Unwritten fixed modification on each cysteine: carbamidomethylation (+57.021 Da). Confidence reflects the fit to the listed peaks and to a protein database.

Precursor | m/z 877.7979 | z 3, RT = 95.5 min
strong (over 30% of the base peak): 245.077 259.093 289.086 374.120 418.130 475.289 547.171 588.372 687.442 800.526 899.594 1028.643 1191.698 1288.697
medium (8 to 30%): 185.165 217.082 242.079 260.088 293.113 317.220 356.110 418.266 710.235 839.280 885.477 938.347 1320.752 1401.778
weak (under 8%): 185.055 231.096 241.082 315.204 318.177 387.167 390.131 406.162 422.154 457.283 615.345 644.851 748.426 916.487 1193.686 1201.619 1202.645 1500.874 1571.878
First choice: GSDLSTWEAIAVLPYLDRELSPAK (0.60)
Measured neutral mass: 2630.372 Da
Peak identities:
y11+: 1288.697
b3-H2O+: 242.079
y12+: 1401.778
b3+: 260.088
y11++: 644.851
y14+: 1571.878
y3+: 315.204

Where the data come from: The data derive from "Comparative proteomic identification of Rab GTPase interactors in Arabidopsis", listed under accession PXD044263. The specimen is from Arabidopsis thaliana. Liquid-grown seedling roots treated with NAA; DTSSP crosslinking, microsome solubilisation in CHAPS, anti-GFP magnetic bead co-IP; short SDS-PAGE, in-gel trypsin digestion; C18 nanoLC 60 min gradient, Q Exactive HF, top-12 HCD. Recorded for this sample: strain: Col-0; material: roots; treatment: naphthyl acetic acid; dose: 5 µM; time: 3 days after treatment (17 days growth); medium: 0.3x Murashige and Skoog, 1% sucrose, liquid; extract: anti-GFP co-immunoprecipitation of crosslinked microsomes. Proteolytic enzyme: trypsin.